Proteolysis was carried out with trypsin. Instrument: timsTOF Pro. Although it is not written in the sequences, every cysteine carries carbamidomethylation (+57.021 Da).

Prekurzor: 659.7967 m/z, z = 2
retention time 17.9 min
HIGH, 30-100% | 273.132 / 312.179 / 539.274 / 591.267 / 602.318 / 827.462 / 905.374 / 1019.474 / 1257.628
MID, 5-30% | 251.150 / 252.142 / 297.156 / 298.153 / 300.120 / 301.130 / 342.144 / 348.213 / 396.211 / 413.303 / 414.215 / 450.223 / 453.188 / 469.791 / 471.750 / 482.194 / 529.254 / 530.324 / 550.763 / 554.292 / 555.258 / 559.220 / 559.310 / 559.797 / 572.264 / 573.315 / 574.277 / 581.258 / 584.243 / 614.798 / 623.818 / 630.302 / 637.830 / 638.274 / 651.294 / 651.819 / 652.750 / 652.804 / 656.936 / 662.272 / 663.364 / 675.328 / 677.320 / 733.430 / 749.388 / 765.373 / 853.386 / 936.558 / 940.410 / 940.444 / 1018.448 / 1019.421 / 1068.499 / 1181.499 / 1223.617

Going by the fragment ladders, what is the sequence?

Converting the precursor at m/z 659.7967 (2+) to neutral mass gives 1317.579 Da.

y fragments, read from the C-terminus, starting with one water and one proton (19.018):
y2 312.179: +293.161 = possibly H + R (order not shown)
y4 574.277: +262.098 = possibly D + F, or M + M (order not shown)
y5 675.328: +101.051 = T
y7 905.374: +230.046 = a mass that would fit D + D
y8 1018.448: +113.074 = L/I
y9 1181.499: +163.051 = Y
Step from the final y ion to the whole peptide (MH+): 137.09 = H

b ladder as read from the N-terminus, with a proton (1.007) as the base:
b2 301.130: +300.123 = possibly H + Y, or N + W (order not shown)
b3 414.215: +113.085 = L/I

That gives HYL[230.046 Da]T[262.098 Da][293.161 Da]; these steps do not settle the rest. Any L could be I.

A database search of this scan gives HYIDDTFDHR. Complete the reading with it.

- DD: calculated 230.054, observed 230.046
- FD: calculated 262.095, observed 262.098
- HR: calculated 293.160, observed 293.161
Total: 1317.574 Da calculated, 1317.579 Da from the precursor.

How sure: 99%
Marked peaks: a2 (273.132) | b2 (301.130) | y2 (312.179) | b3 (414.215) | y7++ (453.188) | y4 (574.277) | y9++ (591.267) | y5 (675.328) | y7 (905.374) | y8 (1018.448) | y9 (1181.499)